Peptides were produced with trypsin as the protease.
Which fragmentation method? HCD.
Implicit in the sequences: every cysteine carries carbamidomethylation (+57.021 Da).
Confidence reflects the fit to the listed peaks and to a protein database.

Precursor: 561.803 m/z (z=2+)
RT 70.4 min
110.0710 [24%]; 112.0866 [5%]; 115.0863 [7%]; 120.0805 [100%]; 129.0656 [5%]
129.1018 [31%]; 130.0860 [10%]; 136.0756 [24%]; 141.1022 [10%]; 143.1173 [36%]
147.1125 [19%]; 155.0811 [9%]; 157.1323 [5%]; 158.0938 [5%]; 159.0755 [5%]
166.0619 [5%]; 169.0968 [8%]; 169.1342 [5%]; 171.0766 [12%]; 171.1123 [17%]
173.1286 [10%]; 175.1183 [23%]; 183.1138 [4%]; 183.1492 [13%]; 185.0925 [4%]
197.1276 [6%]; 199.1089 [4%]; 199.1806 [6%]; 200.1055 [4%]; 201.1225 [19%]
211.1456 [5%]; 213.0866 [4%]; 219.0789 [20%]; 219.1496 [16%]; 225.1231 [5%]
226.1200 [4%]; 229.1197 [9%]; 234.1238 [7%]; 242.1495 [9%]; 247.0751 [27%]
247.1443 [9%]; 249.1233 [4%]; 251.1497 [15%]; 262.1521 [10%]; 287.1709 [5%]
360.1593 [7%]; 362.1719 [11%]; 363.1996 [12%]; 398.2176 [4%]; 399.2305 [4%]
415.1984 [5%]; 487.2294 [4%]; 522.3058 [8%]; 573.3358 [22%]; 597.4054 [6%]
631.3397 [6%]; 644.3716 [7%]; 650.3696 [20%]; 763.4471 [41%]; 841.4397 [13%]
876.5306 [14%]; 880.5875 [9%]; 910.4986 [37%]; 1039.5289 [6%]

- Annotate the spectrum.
  175.1183 -> y1 +R; 262.1521 -> y2 +S; 522.3058 -> y4 +FI; 650.3696 -> y5 +Q; 763.4471 -> y6 +L; 876.5306 -> y7 +I; 247.0751 -> b2 +DM; 360.1593 -> b3 +I; 158.0938 -> y1-NH3; 219.0789 -> a2; 112.0866 -> imm R-NH3; 120.0805 -> imm F

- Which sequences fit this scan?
  DMILQFISR
P(correct): 99%